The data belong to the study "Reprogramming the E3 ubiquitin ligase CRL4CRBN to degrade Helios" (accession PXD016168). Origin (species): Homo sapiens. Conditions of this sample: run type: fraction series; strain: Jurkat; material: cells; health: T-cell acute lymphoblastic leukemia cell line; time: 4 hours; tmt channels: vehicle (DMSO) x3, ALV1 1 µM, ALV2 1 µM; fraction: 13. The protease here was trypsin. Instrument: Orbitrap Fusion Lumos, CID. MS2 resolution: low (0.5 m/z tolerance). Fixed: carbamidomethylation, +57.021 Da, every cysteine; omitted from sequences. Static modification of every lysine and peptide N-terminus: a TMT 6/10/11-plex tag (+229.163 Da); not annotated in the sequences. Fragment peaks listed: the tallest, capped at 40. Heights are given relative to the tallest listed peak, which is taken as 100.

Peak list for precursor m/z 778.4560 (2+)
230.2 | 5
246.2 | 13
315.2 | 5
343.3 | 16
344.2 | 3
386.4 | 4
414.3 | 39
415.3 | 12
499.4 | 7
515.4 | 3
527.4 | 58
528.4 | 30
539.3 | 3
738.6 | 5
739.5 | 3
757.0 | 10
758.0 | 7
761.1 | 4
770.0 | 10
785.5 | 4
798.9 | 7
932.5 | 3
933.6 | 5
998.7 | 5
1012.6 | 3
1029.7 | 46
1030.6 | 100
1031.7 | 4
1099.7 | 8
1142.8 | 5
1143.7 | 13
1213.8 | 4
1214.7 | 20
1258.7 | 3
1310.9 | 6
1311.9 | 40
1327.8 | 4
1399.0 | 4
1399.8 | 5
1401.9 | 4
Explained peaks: y2+ +AR = 246.2, y8+ = 932.5, y9+ +P = 1029.7, y9++ = 515.4, y10+ +L = 1142.8, y11+ +A = 1213.8, b1+ +L = 343.3, b2+ +A = 414.3, b3+ +L = 527.4, b10+ = 1310.9, y9-NH3+ = 1012.6, a1+ = 315.2, a2+ = 386.4, a3+ = 499.4, b2+ 13C = 415.3
Rank 1: LALPPYLTPDAR - fairly confident
Mods: only the fixed ones; Calculated mass: 1554.8973 Da; Error: +0.1 ppm; Intensity explained: 43%; Bonds covered: 5 of 11; From protein: Ribosomal protein S6 kinase beta-2 (RPS6KB2, Q9UBS0); Residues: 286-297; Taxon: Homo sapiens; Neutral mass: 1554.897 Da; Order not fixed by the main ion series: P5-D10, A11-R12